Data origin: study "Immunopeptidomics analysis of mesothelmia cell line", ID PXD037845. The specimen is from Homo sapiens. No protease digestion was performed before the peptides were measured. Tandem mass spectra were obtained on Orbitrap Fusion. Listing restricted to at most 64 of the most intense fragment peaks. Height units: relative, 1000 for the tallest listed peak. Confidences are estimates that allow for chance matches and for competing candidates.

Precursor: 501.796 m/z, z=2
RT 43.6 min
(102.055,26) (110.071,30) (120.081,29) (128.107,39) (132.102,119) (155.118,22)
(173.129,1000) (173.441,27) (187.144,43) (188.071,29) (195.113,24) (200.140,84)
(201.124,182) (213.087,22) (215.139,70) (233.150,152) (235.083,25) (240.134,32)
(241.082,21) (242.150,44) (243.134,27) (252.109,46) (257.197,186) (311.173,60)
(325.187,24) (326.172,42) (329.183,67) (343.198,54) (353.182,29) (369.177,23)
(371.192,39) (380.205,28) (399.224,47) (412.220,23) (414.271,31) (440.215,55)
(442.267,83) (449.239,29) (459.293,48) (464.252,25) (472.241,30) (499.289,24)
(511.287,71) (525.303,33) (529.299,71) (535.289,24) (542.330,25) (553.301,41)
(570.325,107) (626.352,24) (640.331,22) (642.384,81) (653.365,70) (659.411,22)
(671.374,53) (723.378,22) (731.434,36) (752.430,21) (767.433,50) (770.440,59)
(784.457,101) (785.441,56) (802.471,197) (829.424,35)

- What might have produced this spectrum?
  TVAKELQTL (prob. 99%)

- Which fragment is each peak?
  102.055: immonium E
132.102: y1
173.129: a2
200.140: internal AK
201.124: b2
215.139: y2-H2O
233.150: y2
242.150: internal LQ
243.134: internal EL
311.173: internal AKE-H2O
329.183: internal AKE
343.198: y3-H2O
353.182: internal ELQ-H2O
371.192: internal ELQ
442.267: y8-H2O²⁺
472.241: internal ELQT
499.289: internal KELQ
511.287: b5-H2O
529.299: b5
642.384: b6
731.434: y6
752.430: b7-H2O
770.440: b7
784.457: y7-H2O
785.441: y7-NH3
802.471: y7

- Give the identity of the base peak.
  You are looking at a2 at m/z 173.129, which corresponds to the first 2 residues (TV), charge 1+, minus CO.

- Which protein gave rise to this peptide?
  Kinesin-1 heavy chain (KIF5B, P33176), residues 788 to 796.

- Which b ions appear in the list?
  b2, b5, b6 and b7.